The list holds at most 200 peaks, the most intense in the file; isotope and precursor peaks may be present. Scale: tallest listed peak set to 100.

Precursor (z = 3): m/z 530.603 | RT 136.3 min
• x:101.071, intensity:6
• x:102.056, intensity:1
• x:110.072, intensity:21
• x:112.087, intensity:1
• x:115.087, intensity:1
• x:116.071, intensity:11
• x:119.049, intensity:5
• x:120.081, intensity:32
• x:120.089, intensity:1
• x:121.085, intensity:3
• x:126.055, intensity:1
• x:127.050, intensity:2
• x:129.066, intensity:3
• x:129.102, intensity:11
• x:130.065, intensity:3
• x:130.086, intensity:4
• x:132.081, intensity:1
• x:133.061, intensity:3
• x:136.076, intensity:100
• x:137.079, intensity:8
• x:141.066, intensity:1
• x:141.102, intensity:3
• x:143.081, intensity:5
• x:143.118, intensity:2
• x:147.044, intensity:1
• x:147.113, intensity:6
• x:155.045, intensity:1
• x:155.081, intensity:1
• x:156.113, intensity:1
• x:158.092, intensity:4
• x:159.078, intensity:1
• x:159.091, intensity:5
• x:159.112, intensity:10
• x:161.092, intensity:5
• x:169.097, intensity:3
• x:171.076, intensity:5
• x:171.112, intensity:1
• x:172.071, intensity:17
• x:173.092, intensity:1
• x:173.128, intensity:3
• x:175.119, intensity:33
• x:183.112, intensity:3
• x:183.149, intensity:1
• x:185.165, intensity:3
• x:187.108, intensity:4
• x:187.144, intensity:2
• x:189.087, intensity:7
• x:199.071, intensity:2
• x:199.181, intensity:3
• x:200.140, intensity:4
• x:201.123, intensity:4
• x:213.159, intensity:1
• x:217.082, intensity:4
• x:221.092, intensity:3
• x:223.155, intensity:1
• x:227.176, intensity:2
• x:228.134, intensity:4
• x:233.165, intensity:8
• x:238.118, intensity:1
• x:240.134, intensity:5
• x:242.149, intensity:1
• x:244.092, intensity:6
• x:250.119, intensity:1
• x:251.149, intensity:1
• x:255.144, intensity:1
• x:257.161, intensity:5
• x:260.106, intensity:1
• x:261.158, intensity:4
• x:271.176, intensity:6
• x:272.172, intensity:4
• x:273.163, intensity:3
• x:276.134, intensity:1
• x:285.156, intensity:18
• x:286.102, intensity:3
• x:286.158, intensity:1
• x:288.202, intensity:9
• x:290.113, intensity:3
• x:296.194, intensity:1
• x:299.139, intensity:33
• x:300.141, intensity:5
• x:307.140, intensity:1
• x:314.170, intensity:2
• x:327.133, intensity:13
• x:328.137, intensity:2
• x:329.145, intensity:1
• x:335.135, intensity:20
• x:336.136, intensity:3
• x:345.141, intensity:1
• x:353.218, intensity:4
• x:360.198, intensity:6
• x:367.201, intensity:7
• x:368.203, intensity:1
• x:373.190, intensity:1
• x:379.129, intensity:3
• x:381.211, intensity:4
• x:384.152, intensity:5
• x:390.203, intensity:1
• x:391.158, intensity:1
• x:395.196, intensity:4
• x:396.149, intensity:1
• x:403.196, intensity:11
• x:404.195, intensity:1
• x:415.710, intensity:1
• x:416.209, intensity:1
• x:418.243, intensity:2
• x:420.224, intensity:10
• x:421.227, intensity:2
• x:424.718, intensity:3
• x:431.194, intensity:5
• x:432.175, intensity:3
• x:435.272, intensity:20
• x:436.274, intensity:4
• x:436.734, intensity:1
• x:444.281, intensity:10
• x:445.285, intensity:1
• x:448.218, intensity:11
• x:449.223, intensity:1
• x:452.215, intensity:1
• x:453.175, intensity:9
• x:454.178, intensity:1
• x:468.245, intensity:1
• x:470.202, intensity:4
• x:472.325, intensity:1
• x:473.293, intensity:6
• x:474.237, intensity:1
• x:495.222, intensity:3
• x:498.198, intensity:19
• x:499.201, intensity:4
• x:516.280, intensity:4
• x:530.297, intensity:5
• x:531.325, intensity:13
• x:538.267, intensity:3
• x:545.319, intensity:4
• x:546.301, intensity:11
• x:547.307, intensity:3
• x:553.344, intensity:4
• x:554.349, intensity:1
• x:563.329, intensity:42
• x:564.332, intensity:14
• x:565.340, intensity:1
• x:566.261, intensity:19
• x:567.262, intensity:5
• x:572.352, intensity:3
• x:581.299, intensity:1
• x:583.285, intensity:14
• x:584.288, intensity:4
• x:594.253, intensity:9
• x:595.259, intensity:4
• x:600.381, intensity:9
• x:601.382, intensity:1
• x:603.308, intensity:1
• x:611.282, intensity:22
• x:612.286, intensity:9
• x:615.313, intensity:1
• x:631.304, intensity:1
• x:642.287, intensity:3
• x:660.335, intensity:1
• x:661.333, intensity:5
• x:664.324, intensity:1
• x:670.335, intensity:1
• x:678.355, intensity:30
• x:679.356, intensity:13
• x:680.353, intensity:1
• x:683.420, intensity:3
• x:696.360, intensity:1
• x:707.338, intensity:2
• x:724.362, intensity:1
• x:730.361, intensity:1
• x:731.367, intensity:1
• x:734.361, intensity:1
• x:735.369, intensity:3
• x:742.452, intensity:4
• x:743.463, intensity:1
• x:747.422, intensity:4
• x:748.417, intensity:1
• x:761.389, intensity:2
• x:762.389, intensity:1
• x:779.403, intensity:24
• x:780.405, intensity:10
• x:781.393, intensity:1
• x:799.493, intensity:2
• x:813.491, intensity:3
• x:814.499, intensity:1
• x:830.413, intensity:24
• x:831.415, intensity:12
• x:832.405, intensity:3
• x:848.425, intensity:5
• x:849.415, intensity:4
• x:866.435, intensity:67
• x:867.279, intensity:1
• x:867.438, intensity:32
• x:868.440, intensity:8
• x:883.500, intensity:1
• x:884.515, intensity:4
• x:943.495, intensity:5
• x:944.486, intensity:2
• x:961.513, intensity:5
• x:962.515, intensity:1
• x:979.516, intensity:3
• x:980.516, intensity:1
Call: YYGNLLSTDQFLR
Posterior probability: 0.99
Formula: C73H108N18O22 | Monoisotopic mass: 1588.7886 Da | Organism: Aedes aegypti | Order not shown by the fragments: none
Fragment assignments: 101.071: imm. Q | 112.087: imm. R-NH3 | 120.081: imm. F | 121.085: imm. F iso1 | 136.076: imm. Y | 137.079: imm. Y iso1 | 158.092: y1-NH3 | 161.092: int ST-CO | 171.076: int ST-H2O | 172.071: int GN | 173.128: int LS-CO | 175.119: y1 | 183.112: int LS-H2O | 189.087: int ST | 199.071: int TD-H2O | 199.181: int LL-CO | 200.140: int NL-CO | 201.123: int LS | 217.082: int TD | 221.092: int YG | 227.176: int LL | 228.134: int NL | 233.165: int FL-CO | 244.092: int DQ | 261.158: int FL | 271.176: y2-NH3 | 276.134: int QF | 285.156: int GNL | 286.158: int GNL iso1 | 288.202: y2 | 299.139: a2 | 300.141: a2 iso1 | 327.133: b2 | 328.137: b2 iso1 | 335.135: int YGN | 336.136: int YGN iso1 | 345.141: int TDQ | 384.152: b3 | 390.203: y6++ | 391.158: int DQF | 418.243: y3-NH3 | 424.718: y7-H2O++ | 435.272: y3 | 436.274: y3 iso1 | 448.218: int YGNL | 449.223: int YGNL iso1 | 470.202: a4 | 498.198: b4 | 499.201: b4 iso1 | 545.319: y4-H2O | 546.301: y4-NH3 | 547.307: y4-NH3 iso1 | 563.329: y4 | 564.332: y4 iso1 | 565.340: y4 iso2 | 583.285: a5 | 584.288: a5 iso1 | 594.253: b5-NH3 | 595.259: b5-NH3 iso1 | 611.282: b5 | 612.286: b5 iso1 | 661.333: y5-NH3 | 678.355: y5 | 679.356: y5 iso1 | 680.353: y5 iso2 | 707.338: b6-NH3 | 724.362: b6 | 761.389: y6-H2O | 762.389: y6-H2O iso1 | 779.403: y6 | 780.405: y6 iso1 | 848.425: y7-H2O | 849.415: y7-NH3 | 866.435: y7 | 867.438: y7 iso1 | 868.440: y7 iso2 | 961.513: y8-H2O | 962.515: y8-H2O iso1 | 979.516: y8 | 980.516: y8 iso1

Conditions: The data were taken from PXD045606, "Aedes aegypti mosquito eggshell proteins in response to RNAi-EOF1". This sample is of Aedes aegypti aegypti origin. Aedes aegypti females were injected with dsRNA against eggshell organizing factor 1 (EOF1) or a firefly luciferase control, then blood fed. Eggshells from mature follicles were isolated and their proteins compared by proteomics to find proteins changed by EOF1 knockdown. Sample conditions: material: eggshell from mature ovarian follicles; extract: 6 M guanidine hydrochloride extraction, gel band; time: 4 days after blood meal. The protease here was trypsin. Instrument | Q Exactive Plus.